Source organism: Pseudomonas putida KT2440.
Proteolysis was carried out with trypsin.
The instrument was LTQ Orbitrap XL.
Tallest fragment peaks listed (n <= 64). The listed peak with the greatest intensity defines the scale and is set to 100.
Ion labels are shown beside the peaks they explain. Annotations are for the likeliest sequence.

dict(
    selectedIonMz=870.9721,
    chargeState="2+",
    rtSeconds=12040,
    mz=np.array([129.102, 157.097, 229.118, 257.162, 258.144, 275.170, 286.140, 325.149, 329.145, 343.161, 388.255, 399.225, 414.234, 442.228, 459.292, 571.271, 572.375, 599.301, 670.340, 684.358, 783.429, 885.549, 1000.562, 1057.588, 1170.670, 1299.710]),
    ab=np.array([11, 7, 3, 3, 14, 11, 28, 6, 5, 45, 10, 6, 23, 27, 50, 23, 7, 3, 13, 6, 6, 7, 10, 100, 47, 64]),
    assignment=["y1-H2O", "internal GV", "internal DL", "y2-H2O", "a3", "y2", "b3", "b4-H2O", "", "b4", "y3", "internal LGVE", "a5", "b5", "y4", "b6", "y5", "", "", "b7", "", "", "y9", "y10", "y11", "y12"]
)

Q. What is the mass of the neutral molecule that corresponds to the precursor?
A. Taking the proton mass 1.00728 off the m/z and then multiplying by 2 gives 1739.930 Da.

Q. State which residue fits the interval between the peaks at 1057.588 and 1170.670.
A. The gap equals 113.082 and corresponds to leucine or isoleucine (L/I), which has a residue mass of 113.084.

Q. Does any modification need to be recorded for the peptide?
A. The answer is no.

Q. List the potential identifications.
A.
- GDLGVEIGDAELIAIQK (firm, 99%)

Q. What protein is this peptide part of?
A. Pyruvate kinase (pykA, Q88N54), residues 249 to 265.

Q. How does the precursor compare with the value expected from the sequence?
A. The expected m/z is 870.9725, making the error -0.5 ppm.